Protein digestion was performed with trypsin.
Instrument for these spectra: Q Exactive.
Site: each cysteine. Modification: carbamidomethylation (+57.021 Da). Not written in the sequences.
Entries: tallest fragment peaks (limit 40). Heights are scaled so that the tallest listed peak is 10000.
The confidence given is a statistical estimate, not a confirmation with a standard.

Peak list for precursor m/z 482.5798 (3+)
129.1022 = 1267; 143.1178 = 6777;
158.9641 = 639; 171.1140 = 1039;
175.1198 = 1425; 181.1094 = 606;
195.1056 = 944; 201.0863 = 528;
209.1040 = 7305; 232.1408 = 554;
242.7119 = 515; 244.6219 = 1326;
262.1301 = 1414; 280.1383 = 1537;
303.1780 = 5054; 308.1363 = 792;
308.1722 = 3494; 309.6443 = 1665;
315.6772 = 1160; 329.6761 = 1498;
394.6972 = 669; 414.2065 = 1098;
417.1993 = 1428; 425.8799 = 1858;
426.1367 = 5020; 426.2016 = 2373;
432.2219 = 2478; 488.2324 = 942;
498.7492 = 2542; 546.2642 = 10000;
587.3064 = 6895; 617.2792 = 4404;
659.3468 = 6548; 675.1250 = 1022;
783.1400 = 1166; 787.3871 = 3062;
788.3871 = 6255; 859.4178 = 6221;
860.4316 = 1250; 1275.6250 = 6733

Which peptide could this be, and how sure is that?
  AVHAAHAEINEAGR (0.99)

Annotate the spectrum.
175.1198 = y1, 232.1408 = y2, 303.1780 = y3, 432.2219 = y4, 546.2642 = y5, 659.3468 = y6, 788.3871 = y7, 394.6972 = y7²⁺, 859.4178 = y8, 498.7492 = y9²⁺, 1275.6250 = y12, 425.8799 = y12³⁺, 171.1140 = b2, 308.1722 = b3, 587.3064 = b6, 329.6761 = b7²⁺, 787.3871 = b8, 414.2065 = y4-H2O, 143.1178 = a2, 181.1094 = internal HA-CO, 201.0863 = internal AE, 209.1040 = internal HA, 417.1993 = internal HAAH